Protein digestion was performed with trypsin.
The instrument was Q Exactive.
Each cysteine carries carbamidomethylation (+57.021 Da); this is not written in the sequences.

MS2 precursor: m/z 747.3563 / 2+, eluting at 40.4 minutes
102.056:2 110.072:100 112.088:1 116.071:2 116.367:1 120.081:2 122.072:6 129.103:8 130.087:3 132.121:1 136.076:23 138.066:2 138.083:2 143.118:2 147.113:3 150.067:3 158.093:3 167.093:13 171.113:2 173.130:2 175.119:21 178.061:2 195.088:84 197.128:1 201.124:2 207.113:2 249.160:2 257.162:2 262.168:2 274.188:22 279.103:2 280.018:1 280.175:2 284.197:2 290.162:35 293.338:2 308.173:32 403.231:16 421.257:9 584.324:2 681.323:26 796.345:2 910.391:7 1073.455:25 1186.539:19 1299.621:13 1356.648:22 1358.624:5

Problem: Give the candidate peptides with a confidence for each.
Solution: HGILYNDYDEVR
Reliability: 99%
Competing matches: nothing close

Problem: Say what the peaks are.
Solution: [(175.119, "y1"), (274.188, "y2"), (403.231, "y3"), (681.323, "y5"), (796.345, "y6"), (910.391, "y7"), (1073.455, "y8"), (1186.539, "y9"), (1299.621, "y10"), (1356.648, "y11"), (195.088, "b2"), (308.173, "b3"), (421.257, "b4"), (584.324, "b5"), (158.093, "y1-NH3"), (257.162, "y2-NH3"), (290.162, "b3-H2O"), (167.093, "a2"), (280.175, "a3"), (143.118, "int. GI-CO"), (171.113, "int. GI"), (284.197, "int. GIL"), (102.056, "E immonium"), (110.072, "H immonium"), (112.088, "R-NH3 immonium"), (136.076, "Y immonium")]

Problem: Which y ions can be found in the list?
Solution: y1, y2, y3, y5, y6, y7, y8, y9, y10 and y11.